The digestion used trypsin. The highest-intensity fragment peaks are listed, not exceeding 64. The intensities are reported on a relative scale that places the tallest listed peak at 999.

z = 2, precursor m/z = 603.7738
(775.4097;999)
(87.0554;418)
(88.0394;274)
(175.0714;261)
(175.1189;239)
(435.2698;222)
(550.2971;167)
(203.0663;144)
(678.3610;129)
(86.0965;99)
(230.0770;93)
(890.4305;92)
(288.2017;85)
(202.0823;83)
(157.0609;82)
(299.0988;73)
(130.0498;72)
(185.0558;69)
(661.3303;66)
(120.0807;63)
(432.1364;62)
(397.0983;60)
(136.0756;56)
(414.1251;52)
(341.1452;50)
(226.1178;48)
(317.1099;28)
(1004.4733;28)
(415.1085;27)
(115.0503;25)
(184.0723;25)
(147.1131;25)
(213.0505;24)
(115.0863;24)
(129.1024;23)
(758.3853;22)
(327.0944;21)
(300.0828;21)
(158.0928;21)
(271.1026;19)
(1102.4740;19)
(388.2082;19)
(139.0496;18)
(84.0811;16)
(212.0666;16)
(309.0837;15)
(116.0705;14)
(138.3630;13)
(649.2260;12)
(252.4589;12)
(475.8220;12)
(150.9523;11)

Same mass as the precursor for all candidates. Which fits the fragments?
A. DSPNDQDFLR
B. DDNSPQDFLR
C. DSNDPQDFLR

C, sequence DSNDPQDFLR. Series b and y, matched ions: 7 for A, 8 for B and 12 for C.

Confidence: 99%
Peak identities:
L/I immonium: 86.0965
N immonium: 87.0554
a1: 88.0394
F immonium: 120.0807
y1-NH3: 158.0928
a2: 175.0714
y1: 175.1189
int(SN-H2O): 184.0723
b2-H2O: 185.0558
int(SN): 202.0823
b2: 203.0663
int(PQ): 226.1178
int(ND): 230.0770
y2: 288.2017
b3-H2O: 299.0988
b3-NH3: 300.0828
b3: 317.1099
int(DPQ): 341.1452
y6(2+): 388.2082
b4-H2O: 414.1251
b4-NH3: 415.1085
b4: 432.1364
y3: 435.2698
y4: 550.2971
y5-NH3: 661.3303
y5: 678.3610
y6-NH3: 758.3853
y6: 775.4097
y7: 890.4305
y8: 1004.4733